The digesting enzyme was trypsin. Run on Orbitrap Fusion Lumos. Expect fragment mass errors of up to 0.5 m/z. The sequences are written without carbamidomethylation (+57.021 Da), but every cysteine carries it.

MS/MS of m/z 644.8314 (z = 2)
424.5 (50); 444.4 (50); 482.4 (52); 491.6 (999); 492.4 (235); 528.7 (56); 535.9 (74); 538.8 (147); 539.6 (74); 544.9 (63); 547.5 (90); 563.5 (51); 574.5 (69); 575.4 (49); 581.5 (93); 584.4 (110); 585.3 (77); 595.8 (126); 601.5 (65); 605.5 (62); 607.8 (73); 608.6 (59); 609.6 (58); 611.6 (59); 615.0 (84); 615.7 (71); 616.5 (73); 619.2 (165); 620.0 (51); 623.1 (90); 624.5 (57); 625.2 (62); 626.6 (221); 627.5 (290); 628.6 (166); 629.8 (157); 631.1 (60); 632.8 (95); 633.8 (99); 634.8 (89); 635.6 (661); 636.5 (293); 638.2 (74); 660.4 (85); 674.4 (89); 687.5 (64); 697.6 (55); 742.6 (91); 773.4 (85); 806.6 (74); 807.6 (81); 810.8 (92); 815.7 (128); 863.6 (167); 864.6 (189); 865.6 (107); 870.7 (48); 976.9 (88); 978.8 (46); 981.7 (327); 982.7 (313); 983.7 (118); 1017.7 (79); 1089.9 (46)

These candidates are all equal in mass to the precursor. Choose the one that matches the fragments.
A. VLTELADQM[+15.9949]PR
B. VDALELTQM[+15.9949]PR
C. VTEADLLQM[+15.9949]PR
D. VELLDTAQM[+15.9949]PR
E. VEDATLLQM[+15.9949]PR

VTEADLLQM[+15.9949]PR, option C. b and y ions matched: 6 for A, 5 for B, 9 for C, 4 for D and 7 for E.

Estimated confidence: almost certain
Fragment matches:
y9++ 544.9
y4 547.5
precursor-H2O++ 635.6
y5 660.4
b7 742.6
y6 773.4